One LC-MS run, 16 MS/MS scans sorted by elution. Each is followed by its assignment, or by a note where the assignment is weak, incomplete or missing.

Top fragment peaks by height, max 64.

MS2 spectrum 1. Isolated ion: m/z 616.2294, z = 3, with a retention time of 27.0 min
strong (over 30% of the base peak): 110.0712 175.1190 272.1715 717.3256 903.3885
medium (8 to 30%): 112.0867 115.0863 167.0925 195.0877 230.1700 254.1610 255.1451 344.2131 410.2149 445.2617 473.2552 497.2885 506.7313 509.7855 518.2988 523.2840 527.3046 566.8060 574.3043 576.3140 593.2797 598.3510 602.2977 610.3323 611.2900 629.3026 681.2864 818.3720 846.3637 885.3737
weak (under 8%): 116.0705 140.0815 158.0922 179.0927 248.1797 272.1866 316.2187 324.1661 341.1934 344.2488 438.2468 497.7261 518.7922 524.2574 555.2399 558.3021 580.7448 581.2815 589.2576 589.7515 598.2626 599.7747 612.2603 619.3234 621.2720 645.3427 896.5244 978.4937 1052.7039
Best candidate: [TMT6plex]-NEEDEGHS[Phospho]NSS[Phospho]PR (80%); else [TMT6plex]-NEEDEGHSNS[Phospho]S[Phospho]PR (5%)
The site of the modification is ambiguous.
Ion assignments (best match):
110.0712	Imm-H
272.1715	y2
717.3256	b4
175.1190	y1
903.3885	b6
230.1700	intact tag
473.2552	b2
846.3637	b5
112.0867	Imm-R-NH3
602.2977	b3
818.3720	a5
255.1451	y2-NH3
344.2131	b1
445.2617	a2
885.3737	b6-H2O
195.0877	int GH
254.1610	y2-H2O
574.3043	a3
167.0925	int GH-CO
341.1934	y3-H3PO4
158.0922	y1-NH3
555.2399	b8-H3PO4 2+
612.2603	b9-H3PO4 2+
316.2187	a1

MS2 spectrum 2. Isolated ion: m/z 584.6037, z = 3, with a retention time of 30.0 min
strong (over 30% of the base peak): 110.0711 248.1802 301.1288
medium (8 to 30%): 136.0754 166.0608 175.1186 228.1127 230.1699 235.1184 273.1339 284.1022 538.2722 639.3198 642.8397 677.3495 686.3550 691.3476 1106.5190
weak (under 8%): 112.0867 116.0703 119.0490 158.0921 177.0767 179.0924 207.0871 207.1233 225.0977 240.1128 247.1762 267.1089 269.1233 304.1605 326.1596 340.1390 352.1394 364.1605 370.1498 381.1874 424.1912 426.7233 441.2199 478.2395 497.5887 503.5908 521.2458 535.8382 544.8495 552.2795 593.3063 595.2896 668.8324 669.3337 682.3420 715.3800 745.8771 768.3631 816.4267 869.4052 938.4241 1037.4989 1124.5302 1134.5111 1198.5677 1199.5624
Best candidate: [TMT6plex]-YHSVS[Phospho]TETPHER (90%)
Ion assignments:
110.0711	Imm-H
136.0754	Imm-Y
175.1186	y1
538.2722	y4
639.3198	y5
230.1699	intact tag
521.2458	y4-NH3
1037.4989	y9-H3PO4
441.2199	y3
112.0867	Imm-R-NH3
1124.5302	y10-H3PO4
424.1912	y3-NH3
869.4052	y7
768.3631	y6
364.1605	int PHE
158.0921	y1-NH3
304.1605	y2
938.4241	y8-H3PO4

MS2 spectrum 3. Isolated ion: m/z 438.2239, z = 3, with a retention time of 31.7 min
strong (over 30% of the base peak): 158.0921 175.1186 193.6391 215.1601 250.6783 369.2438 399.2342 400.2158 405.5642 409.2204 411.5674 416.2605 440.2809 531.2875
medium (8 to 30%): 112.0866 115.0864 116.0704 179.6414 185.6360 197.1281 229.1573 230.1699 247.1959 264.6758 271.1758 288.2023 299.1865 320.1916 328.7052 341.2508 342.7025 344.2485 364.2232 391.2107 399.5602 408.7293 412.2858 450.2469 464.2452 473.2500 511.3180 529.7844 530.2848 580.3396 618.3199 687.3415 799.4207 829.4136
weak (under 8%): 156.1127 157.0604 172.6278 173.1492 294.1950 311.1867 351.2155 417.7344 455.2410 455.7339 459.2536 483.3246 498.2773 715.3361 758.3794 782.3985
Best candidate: [TMT6plex]-RAAS[Phospho]SDQLR (98%)
Ion assignments:
400.2158	b6-H3PO4 2+
175.1186	y1
416.2605	y3
440.2809	b2-NH3
193.6391	b1 2+
405.5642	precursor-H3PO4 3+
158.0921	y1-NH3
531.2875	y4
399.2342	y3-NH3
464.2452	b7-H3PO4 2+
112.0866	Imm-R-NH3
299.1865	b4-H3PO4 2+
618.3199	y5
511.3180	b3-NH3
288.2023	y2
687.3415	y6-H3PO4
229.1573	b2 2+
799.4207	b6-H3PO4
271.1758	y2-NH3
264.6758	b3 2+
829.4136	y8-H3PO4
230.1699	intact tag
342.7025	b5-H3PO4 2+
758.3794	y7-H3PO4

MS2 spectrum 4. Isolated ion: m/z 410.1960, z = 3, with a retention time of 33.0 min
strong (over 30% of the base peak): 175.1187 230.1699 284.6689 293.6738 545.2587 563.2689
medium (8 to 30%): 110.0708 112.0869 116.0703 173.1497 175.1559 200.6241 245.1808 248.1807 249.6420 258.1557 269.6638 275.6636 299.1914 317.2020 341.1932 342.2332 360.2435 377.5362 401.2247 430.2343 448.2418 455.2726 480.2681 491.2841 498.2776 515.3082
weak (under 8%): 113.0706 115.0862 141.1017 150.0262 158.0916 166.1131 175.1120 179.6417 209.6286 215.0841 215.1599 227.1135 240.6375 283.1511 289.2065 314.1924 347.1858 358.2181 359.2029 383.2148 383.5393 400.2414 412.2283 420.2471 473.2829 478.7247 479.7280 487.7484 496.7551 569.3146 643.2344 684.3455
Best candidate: [TMT6plex]-S[Phospho]MDAPSRR (99%)
Ion assignments:
175.1187	y1
293.6738	y5 2+
230.1699	intact tag
545.2587	b3-H3PO4
284.6689	y5-H2O 2+
498.2776	y4-NH3
249.6420	y4-NH3 2+
258.1557	y4 2+
112.0869	Imm-R-NH3
401.2247	y3-NH3
377.5362	precursor-H3PO4 3+
430.2343	b2-H3PO4
200.6241	y3-H2O 2+
515.3082	y4
341.1932	int PSR
412.2283	int APSR
314.1924	y2-NH3
569.3146	y5-NH3
400.2414	y3-H2O
158.0916	y1-NH3
643.2344	b3
209.6286	y3 2+
166.1131	y2 2+
684.3455	y6-NH3

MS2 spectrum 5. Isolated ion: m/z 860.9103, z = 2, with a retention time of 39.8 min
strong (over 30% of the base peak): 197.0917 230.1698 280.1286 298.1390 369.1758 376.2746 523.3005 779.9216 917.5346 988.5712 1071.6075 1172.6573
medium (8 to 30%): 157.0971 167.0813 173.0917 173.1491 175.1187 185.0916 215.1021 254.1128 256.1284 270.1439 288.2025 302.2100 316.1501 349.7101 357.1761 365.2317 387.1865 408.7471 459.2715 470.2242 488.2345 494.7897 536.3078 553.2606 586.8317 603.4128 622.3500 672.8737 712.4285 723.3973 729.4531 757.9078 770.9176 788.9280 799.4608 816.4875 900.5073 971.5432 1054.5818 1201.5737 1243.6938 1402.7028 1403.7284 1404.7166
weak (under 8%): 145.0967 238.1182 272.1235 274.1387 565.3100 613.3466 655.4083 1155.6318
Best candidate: [Acetyl]-ATTATM[Oxidation]ATSGS[Phospho]ARK[TMT6plex] (98%)
Ion assignments:
298.1390	b3-H2O
230.1698	intact tag
369.1758	b4-H2O
988.5712	y8-H3PO4
376.2746	y1
197.0917	b2-H2O
917.5346	y7-H3PO4
816.4875	y6-H3PO4
387.1865	b4
215.1021	b2
316.1501	b3
470.2242	b5-H2O
256.1284	int TTA-H2O
494.7897	y8-H3PO4 2+
603.4128	y3
459.2715	y7-H3PO4 2+
729.4531	y5-H3PO4
488.2345	b5
274.1387	int TTA

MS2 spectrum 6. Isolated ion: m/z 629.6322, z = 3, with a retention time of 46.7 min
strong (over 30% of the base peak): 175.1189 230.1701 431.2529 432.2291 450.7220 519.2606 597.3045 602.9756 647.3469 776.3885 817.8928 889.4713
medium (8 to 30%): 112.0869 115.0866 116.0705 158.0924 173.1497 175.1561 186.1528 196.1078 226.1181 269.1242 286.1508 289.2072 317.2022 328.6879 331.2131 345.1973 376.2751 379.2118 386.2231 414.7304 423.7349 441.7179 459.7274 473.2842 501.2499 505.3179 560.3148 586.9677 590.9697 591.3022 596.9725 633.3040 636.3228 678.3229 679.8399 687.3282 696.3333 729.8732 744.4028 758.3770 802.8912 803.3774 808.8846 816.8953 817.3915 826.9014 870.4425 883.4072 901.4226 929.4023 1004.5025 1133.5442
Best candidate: [TMT6plex]-SS[Phospho]GGREDLESSGLQR (85%); else [TMT6plex]-S[Phospho]SGGREDLESSGLQR (10%)
The site of the modification is ambiguous.
Ion assignments (best match):
230.1701	intact tag
175.1189	y1
647.3469	y6
450.7220	b7-H3PO4 2+
889.4713	y8
776.3885	y7
596.9725	precursor-H3PO4 3+
687.3282	b12-H3PO4 2+
112.0869	Imm-R-NH3
286.1508	y2-NH3
158.0924	y1-NH3
560.3148	y5
473.2842	y4
386.2231	b2-H3PO4
1004.5025	y9
317.2022	b1
328.6879	b5-H3PO4 2+
636.3228	y11-H2O 2+
758.3770	y7-H2O
289.2072	a1
1133.5442	y10

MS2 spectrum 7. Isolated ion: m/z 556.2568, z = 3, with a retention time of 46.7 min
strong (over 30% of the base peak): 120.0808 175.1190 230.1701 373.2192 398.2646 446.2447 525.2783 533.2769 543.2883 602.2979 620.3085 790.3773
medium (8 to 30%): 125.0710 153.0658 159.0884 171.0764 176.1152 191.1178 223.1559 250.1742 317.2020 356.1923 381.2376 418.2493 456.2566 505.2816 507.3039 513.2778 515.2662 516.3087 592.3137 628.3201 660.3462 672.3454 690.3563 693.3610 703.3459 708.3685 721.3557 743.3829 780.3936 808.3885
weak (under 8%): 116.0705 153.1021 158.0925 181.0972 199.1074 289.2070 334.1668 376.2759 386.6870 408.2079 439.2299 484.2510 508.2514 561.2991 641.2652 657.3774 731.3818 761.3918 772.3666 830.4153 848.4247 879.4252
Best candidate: [TMT6plex]-SESSTSAFST[Phospho]PTR (95%); else [TMT6plex]-SESSTSAFS[Phospho]TPTR (5%)
The site of the modification is ambiguous.
Ion assignments (best match):
120.0808	Imm-F
373.2192	y3
533.2769	b3
446.2447	b2
620.3085	b4
175.1190	y1
602.2979	b4-H2O
790.3773	b6-H2O
230.1701	intact tag
543.2883	y5-H3PO4
515.2662	b3-H2O
703.3459	b5-H2O
456.2566	y4-H3PO4
592.3137	a4
690.3563	y6-H3PO4
808.3885	b6
317.2020	b1
721.3557	b5
418.2493	a2
356.1923	y3-NH3
505.2816	a3
780.3936	a6
693.3610	a5
158.0925	y1-NH3
181.0972	int PT-H2O
761.3918	y7-H3PO4
289.2070	a1
879.4252	b7
199.1074	int PT
848.4247	y8-H3PO4
641.2652	y5

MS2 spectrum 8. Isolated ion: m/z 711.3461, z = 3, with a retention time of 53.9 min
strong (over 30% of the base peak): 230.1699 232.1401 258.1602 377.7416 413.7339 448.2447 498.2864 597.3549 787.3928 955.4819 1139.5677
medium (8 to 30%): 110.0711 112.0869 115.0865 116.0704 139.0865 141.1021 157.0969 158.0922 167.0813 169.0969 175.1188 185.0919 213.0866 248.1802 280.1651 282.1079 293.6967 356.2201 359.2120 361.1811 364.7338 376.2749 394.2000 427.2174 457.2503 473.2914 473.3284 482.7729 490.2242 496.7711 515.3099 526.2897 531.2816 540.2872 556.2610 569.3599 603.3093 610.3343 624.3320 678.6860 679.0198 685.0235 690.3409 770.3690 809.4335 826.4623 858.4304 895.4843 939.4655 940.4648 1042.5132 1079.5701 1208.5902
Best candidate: [TMT6plex]-ERVPDS[Phospho]PSPAPSLEEGR (99%)
Ion assignments:
448.2447	b6-H3PO4 2+
413.7339	b5 2+
787.3928	y7
955.4819	y9
597.3549	b3-NH3
232.1401	y2
258.1602	b2 2+
230.1699	intact tag
1139.5677	y11
498.2864	b2-NH3
175.1188	y1
679.0198	precursor-H3PO4 3+ isotope
540.2872	b8-H3PO4 2+
690.3409	y6
361.1811	y3
167.0813	int PS-H2O
158.0922	y1-NH3
185.0919	int PS
858.4304	y8
141.1021	int PA-CO
496.7711	b7-H3PO4 2+
678.6860	precursor-H3PO4 3+
427.2174	int PSLE
157.0969	int PS-CO
624.3320	b10-H3PO4 2+
826.4623	b5
770.3690	y7-NH3
603.3093	y5
1042.5132	y10
515.3099	b2
213.0866	int PD
356.2201	b4 2+
359.2120	b1
1208.5902	y12-H3PO4
809.4335	b5-NH3
169.0969	int PA
490.2242	y4
556.2610	int PSLEE
112.0869	Imm-R-NH3
895.4843	b6-H3PO4
394.2000	y7 2+
1079.5701	b8-H3PO4

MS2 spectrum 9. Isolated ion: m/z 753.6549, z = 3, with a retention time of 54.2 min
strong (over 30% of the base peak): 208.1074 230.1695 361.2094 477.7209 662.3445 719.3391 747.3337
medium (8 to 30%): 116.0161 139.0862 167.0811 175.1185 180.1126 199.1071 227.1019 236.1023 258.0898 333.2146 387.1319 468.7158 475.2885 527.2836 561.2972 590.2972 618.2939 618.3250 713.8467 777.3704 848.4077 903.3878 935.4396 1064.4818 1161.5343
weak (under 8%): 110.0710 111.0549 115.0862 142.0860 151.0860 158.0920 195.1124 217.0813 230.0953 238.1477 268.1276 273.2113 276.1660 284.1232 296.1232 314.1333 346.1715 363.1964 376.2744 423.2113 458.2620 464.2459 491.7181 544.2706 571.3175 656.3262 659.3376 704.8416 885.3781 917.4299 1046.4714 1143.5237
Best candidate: [TMT6plex]-MPC[Carbamidomethyl]ESS[Phospho]PPESADTPTSTR (85%); else [TMT6plex]-MPC[Carbamidomethyl]ES[Phospho]SPPESADTPTSTR (10%)
The site of the modification is ambiguous.
Ion assignments (best match):
361.2094	b1
747.3337	b4
662.3445	y6
230.1695	intact tag
719.3391	a4
1161.5343	y11
561.2972	y5
618.2939	b3
935.4396	y9
333.2146	a1
175.1185	y1
590.2972	a3
227.1019	int PE
777.3704	y7
903.3878	b6-H3PO4
199.1071	int TP
848.4077	y8
1064.4818	y10
258.0898	int PC[Carbamidomethyl]
387.1319	int PC[Carbamidomethyl]E
544.2706	y5-NH3
458.2620	b2
158.0920	y1-NH3
1143.5237	y11-H2O
1046.4714	y10-H2O
296.1232	int PES-H2O
230.0953	int PC[Carbamidomethyl]-CO
314.1333	int PES
276.1660	y2
217.0813	int ES
363.1964	y3
464.2459	y4
195.1124	int PP
917.4299	y9-H2O
346.1715	y3-NH3

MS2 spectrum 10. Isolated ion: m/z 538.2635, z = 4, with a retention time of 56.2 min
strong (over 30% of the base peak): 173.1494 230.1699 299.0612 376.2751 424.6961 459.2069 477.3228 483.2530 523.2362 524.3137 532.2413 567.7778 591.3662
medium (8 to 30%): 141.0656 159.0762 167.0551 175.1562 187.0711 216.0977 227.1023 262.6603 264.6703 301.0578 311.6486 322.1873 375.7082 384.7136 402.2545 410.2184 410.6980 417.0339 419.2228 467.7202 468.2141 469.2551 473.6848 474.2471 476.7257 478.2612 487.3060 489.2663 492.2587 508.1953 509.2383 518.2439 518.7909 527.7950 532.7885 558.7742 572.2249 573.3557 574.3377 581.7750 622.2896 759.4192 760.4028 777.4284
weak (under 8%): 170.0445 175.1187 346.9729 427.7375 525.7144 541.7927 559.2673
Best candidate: [TMT6plex]-S[Phospho]RS[Phospho]PESQVIGENTK[TMT6plex] (98%)
Ion assignments:
376.2751	y1
230.1699	intact tag
477.3228	y2
532.2413	b7-H3PO4 2+
424.6961	b5-H3PO4 2+
591.3662	y3
572.2249	b7-H2O 2+
581.7750	b8-H3PO4 2+
574.3377	y3-NH3
760.4028	y5-NH3
311.6486	b3-H3PO4 2+
777.4284	y5
468.2141	b6-H3PO4 2+
508.1953	b6-H2O 2+
473.6848	b5 2+
622.2896	b3-H3PO4
573.3557	y3-H2O
759.4192	y5-H2O

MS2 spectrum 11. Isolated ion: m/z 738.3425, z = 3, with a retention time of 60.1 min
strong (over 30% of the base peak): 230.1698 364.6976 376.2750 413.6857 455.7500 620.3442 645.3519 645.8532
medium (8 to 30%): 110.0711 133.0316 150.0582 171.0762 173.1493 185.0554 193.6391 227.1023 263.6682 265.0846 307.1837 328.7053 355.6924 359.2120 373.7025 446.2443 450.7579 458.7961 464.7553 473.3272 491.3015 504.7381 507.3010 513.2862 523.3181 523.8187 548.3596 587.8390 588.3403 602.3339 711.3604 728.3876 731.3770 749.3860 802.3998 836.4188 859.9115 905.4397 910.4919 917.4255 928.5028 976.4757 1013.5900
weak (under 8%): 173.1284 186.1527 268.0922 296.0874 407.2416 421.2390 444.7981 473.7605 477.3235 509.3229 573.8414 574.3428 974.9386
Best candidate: [TMT6plex]-RAS[Phospho]SDLSIAS[Phospho]SEEDK[TMT6plex] (70%); else [TMT6plex]-RASS[Phospho]DLSIAS[Phospho]SEEDK[TMT6plex] (15%); else [TMT6plex]-RAS[Phospho]SDLSIASS[Phospho]EEDK[TMT6plex] (10%)
The site of the modification is ambiguous.
Ion assignments (best match):
230.1698	intact tag
364.6976	b5-H3PO4 2+
376.2750	y1
413.6857	b5 2+
620.3442	y3
976.4757	y7-H3PO4
491.3015	y2
464.7553	b7-H3PO4 2+
504.7381	b7-H2O 2+
728.3876	b5-H3PO4
263.6682	b3-H3PO4 2+
905.4397	y6-H3PO4
749.3860	y4
928.5028	b7-H3PO4
307.1837	b4-H3PO4 2+
602.3339	y3-H2O
836.4188	y5
193.6391	b1 2+
731.3770	y4-H2O
421.2390	b6-H3PO4 2+

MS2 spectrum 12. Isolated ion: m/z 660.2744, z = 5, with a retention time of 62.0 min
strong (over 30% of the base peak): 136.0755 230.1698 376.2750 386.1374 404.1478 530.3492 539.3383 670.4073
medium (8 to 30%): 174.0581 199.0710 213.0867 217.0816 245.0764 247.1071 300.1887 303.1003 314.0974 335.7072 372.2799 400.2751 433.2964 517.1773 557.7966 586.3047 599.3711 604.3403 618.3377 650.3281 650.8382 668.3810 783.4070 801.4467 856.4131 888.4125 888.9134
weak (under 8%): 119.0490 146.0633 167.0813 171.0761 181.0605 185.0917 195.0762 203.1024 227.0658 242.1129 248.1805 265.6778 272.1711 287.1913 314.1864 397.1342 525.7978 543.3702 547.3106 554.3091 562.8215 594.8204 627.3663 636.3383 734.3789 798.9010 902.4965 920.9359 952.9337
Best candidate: [TMT6plex]-GLM[Oxidation]AGGRPEGQYS[Phospho]EDEDT[Phospho]DTDEYK[TMT6plex] (50%); else [TMT6plex]-GLM[Oxidation]AGGRPEGQYS[Phospho]EDEDTDT[Phospho]DEYK[TMT6plex] (35%)
The site of the modification is ambiguous.
Ion assignments (best match):
376.2750	y1
136.0755	Imm-Y
539.3383	y2
230.1698	intact tag
400.2751	b2
668.3810	y3
888.9134	b15-H3PO4 2+ isotope
888.4125	b15-H3PO4 2+
586.3047	b10 2+
557.7966	b9 2+
783.4070	y4
372.2799	a2
547.3106	b3
287.1913	b1
952.9337	b16-H3PO4 2+

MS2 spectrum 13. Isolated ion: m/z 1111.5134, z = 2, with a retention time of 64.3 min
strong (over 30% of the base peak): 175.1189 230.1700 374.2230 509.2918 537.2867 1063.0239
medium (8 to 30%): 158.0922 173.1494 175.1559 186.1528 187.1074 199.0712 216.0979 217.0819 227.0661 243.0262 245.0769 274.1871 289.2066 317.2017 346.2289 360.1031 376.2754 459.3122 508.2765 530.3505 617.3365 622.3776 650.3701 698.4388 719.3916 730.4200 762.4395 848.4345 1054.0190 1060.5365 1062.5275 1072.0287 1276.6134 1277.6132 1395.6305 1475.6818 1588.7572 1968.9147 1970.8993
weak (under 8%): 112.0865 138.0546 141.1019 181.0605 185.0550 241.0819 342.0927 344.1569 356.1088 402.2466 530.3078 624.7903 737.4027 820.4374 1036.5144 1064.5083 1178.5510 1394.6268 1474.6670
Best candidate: [TMT6plex]-SGYIS[Phospho]ESENSEISQQVR (55%); else [TMT6plex]-SGYISES[Phospho]ENSEISQQVR (40%)
The site of the modification is ambiguous.
Ion assignments (best match):
230.1700	intact tag
509.2918	a3
537.2867	b3
175.1189	y1
374.2230	b2
317.2017	b1
289.2066	a1
719.3916	b5-H3PO4
650.3701	b4
730.4200	y6
617.3365	y5
1060.5365	y9
848.4345	b6-H3PO4
622.3776	a4
1062.5275	precursor-H3PO4 2+
1277.6132	y11 isotope
346.2289	a2
274.1871	y2
1475.6818	y13-H3PO4 isotope
158.0922	y1-NH3
1276.6134	y11
1394.6268	b11-H3PO4
1064.5083	b8-H3PO4
112.0865	Imm-R-NH3
344.1569	int SQQ
1474.6670	y13-H3PO4
530.3078	y4
1178.5510	b9-H3PO4
402.2466	y3

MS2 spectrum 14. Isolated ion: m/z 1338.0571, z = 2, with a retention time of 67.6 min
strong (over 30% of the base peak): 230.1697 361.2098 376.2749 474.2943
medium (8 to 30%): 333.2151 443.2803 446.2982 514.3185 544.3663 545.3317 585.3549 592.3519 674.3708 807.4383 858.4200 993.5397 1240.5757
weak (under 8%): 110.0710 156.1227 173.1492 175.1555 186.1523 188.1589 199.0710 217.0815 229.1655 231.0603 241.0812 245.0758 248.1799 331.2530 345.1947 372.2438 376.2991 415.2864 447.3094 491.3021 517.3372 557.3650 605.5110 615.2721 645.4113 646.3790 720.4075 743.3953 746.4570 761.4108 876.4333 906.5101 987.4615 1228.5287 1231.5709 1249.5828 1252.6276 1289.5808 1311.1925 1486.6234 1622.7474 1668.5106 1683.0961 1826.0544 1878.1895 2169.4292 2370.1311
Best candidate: [TMT6plex]-MLAES[Phospho]DES[Phospho]GDEESVSQTDK[TMT6plex] (70%); else [TMT6plex]-MLAESDES[Phospho]GDEES[Phospho]VSQTDK[TMT6plex] (25%)
The site of the modification is ambiguous.
Ion assignments (best match):
230.1697	intact tag
376.2749	y1
361.2098	b1
474.2943	b2
333.2151	a1
545.3317	b3
858.4200	b6-H3PO4
807.4383	y5
674.3708	b4
446.2982	a2
592.3519	y3
993.5397	y7
491.3021	y2
743.3953	b5-H3PO4
199.0710	int ES-H2O
906.5101	y6
245.0758	int DE
987.4615	b7-H3PO4
646.3790	a4
217.0815	int ES
517.3372	a3
720.4075	y4

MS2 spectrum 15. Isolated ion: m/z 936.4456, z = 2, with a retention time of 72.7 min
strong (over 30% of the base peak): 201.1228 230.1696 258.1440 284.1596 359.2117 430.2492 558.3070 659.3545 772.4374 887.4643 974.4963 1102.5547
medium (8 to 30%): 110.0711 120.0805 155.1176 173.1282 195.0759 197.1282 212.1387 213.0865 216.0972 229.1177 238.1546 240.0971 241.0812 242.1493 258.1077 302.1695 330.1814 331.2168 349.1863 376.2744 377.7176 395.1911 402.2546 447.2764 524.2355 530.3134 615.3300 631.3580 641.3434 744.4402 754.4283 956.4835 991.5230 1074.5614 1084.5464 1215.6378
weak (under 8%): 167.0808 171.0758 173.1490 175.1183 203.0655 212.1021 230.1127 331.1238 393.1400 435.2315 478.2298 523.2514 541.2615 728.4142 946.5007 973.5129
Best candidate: [TMT6plex]-EAQTLDSQIQETS[Phospho]I (80%); else [TMT6plex]-EAQTLDSQIQET[Phospho]SI (15%)
The site of the modification is ambiguous.
Ion assignments (best match):
887.4643	b6
659.3545	b4
1102.5547	b8
558.3070	b3
230.1696	intact tag
772.4374	b5
201.1228	y2-H3PO4
359.2117	b1
974.4963	b7
430.2492	b2
1084.5464	b8-H2O
641.3434	b4-H2O
1074.5614	a8
258.1077	int QE
956.4835	b7-H2O
331.2168	a1
242.1493	int QI
1215.6378	b9
530.3134	a3
631.3580	a4
302.1695	y3-H3PO4
240.0971	int QE-H2O
744.4402	a5
216.0972	int SQ
754.4283	b5-H2O
229.1177	int LD
402.2546	a2
212.1021	int QT-H2O
203.0655	int DS
331.1238	int DSQ
230.1127	int QT
946.5007	a7

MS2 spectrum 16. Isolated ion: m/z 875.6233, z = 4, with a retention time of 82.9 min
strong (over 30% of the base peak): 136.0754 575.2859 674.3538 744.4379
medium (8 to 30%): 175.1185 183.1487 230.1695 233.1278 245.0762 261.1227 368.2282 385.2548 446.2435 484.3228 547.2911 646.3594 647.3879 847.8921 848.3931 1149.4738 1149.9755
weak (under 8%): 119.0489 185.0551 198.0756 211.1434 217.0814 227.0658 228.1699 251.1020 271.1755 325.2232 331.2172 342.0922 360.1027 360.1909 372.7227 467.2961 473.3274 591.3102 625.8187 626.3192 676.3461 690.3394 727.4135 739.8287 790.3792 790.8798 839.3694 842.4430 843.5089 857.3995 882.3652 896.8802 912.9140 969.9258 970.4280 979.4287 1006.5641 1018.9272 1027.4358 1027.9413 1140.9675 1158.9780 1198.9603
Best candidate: [TMT6plex]-TDEVPAGGS[Phospho]RS[Phospho]EAEDEDDEDYVPYVPLR (99%)
Ion assignments:
744.4379	y6
136.0754	Imm-Y
575.2859	b3
674.3538	b4
261.1227	int PY
368.2282	y3-NH3
446.2435	b2
233.1278	int PY-CO
385.2548	y3
175.1185	y1
484.3228	y4
647.3879	y5
230.1695	intact tag
245.0762	int DE
646.3594	a4
183.1487	int PL-CO
547.2911	a3
1027.9413	y17 2+ isotope
843.5089	y7
372.7227	y6 2+
211.1434	int PL
360.1909	int YVP
360.1027	int DED
227.0658	int DE-H2O
271.1755	y2-NH3
839.3694	b14-H3PO4 2+
217.0814	int DE-CO
331.2172	b1
842.4430	b6
626.3192	y10 2+ isotope
896.8802	b15-H3PO4 2+
1027.4358	y17 2+
342.0922	int DED-H2O
727.4135	y6-NH3
1006.5641	y8
467.2961	y4-NH3
591.3102	b10-H3PO4 2+
625.8187	y10 2+

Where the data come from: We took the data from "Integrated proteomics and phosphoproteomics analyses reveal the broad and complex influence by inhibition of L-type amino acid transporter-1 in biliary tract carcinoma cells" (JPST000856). In terms of species, the sample is from Homo sapiens. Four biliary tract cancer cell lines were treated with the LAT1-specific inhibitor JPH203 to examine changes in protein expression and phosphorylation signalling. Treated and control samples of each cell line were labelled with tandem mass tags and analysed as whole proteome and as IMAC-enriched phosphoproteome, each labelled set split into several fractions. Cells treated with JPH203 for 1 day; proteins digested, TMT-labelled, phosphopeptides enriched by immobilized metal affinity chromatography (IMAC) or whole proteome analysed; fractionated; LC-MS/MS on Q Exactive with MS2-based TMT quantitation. Sample conditions: strain: KKU-055; material: biliary tract cancer cells; extract: IMAC phosphopeptide enrichment. Protease for the digest: trypsin. MS/MS acquired on Q Exactive.